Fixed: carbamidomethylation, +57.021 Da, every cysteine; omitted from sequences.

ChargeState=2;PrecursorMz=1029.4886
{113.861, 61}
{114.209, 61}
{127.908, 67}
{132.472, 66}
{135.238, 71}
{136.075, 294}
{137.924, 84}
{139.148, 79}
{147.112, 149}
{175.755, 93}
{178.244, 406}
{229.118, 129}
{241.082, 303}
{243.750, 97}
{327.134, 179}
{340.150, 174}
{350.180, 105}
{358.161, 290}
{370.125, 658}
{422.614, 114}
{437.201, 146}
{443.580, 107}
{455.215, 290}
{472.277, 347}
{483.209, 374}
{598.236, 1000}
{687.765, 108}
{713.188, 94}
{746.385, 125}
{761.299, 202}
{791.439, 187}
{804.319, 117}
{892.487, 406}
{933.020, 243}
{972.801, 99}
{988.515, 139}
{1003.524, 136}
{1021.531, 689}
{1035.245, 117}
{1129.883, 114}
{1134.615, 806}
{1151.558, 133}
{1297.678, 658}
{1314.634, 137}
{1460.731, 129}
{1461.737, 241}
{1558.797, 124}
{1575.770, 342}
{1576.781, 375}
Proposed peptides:
1) [Glu->pyro-Glu]-EEEIDYYIETYRPLDK (confidence 0.75)
Observed mass: 2056.963 Da
Ions assigned:
imm Y: 136.075
y(1)+: 147.112
ID internal: 229.118
b(2)+: 241.082
YY internal: 327.134
EID-H2O internal: 340.150
EID internal: 358.161
b(3)+: 370.125
a(4)+: 455.215
y(4)+: 472.277
b(4)+: 483.209
b(5)+: 598.236
b(6)+: 761.299
y(6)+: 791.439
y(7)+: 892.487
y(8)-H2O+: 1003.524
y(8)+: 1021.531
y(9)+: 1134.615
y(10)+: 1297.678
y(11)+: 1460.731
y(12)+: 1575.770
y(12)+ isotope: 1576.781

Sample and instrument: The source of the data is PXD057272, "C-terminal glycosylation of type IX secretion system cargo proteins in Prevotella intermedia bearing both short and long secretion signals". The sample was sourced from Prevotella intermedia ATCC 25611 = DSM 20706. Proteolysis was carried out with trypsin. Instrument | Orbitrap Fusion Lumos.